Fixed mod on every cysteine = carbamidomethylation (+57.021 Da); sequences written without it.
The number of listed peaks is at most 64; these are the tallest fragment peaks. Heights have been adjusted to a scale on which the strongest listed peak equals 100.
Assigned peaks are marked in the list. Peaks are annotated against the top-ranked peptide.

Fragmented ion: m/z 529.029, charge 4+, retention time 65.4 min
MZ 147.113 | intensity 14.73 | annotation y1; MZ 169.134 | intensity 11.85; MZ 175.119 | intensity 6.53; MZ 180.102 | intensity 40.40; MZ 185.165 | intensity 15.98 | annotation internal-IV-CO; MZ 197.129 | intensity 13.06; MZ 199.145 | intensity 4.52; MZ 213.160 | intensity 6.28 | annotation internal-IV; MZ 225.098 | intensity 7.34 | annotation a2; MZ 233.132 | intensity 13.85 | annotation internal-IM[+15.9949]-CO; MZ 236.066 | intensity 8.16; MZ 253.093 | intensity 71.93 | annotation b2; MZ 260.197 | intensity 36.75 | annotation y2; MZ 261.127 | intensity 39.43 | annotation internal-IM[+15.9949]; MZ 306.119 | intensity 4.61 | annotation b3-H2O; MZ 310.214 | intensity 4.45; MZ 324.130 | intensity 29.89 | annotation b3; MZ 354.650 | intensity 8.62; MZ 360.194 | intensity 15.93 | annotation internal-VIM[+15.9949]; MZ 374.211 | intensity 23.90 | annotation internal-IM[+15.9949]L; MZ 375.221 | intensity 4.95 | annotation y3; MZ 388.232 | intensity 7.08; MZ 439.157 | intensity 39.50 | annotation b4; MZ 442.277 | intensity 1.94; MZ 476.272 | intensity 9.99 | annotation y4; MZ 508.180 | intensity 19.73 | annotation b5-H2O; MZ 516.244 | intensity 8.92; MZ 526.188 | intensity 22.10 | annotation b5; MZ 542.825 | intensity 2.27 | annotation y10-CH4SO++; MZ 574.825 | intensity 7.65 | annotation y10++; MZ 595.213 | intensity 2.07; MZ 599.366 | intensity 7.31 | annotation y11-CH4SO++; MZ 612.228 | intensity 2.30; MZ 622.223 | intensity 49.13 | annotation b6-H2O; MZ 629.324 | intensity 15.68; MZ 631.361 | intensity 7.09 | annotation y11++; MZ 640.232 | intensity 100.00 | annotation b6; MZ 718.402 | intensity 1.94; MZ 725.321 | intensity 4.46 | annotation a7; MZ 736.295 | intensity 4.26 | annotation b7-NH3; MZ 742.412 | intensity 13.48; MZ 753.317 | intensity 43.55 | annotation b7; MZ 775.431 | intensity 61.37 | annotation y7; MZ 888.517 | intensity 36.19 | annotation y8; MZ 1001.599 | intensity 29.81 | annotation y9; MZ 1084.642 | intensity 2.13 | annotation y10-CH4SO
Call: DHADSNIVIM[+15.9949]LIGNKTDLK
Match confidence: secure
Mods: oxidation on M10 | Elemental formula: C90H153N25O31S | Theoretical neutral mass: 2112.0885 Da | Matched intensity: 83% | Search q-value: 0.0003

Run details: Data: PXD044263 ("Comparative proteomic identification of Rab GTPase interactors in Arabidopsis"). This one is from Arabidopsis thaliana. Sample conditions: strain: Col-0; material: roots; treatment: naphthyl acetic acid; dose: 5 µM; time: 3 days after treatment (17 days growth); medium: 0.3x Murashige and Skoog, 1% sucrose, liquid; extract: anti-GFP co-immunoprecipitation of crosslinked microsomes. The protease used was trypsin. Mass spectrometer: Q Exactive.